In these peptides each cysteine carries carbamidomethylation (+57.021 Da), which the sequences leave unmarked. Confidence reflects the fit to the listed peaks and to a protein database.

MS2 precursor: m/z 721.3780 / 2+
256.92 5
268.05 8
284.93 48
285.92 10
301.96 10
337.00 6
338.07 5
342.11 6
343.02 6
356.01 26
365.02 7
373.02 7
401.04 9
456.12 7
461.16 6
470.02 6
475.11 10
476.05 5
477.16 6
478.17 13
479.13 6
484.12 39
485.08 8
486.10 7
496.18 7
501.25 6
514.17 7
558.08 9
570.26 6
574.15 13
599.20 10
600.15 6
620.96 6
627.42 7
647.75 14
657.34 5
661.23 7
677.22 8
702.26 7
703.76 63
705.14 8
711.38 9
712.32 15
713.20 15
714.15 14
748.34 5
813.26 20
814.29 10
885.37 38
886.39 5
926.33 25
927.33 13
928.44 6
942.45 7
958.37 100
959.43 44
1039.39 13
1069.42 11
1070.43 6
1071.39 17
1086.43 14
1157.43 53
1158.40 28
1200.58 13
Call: FHAQPLSANDTLK, probability 99%
Mods: none | Calculated mass: 1440.7361 Da | Mass error: +3.7 ppm | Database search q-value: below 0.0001 | Species: Escherichia coli | Order not shown by the fragments: P5-L6, A8-K13
Annotated peaks:
958.37  y9
1157.43  y11
284.93  b2
959.43  y9 isotope
484.12  b4
1158.40  y11 isotope
356.01  b3
713.20  precursor-NH3^2
712.32  precursor-H2O^2
647.75  y12^2
1086.43  y10
1069.42  y10-NH3
485.08  b4 isotope
677.22  b6-NH3
661.23  y6
456.12  a4
343.02  y3-H2O
1070.43  y10-NH3 isotope
748.34  y7
256.92  a2

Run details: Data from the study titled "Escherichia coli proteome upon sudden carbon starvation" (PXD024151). The origin of the sample is Escherichia coli. The sample: material: cells. The peptides result from digestion with trypsin. Fragmentation: CID; instrument: LTQ Orbitrap Elite. Low-resolution MS/MS; allow 0.5 m/z on fragment masses.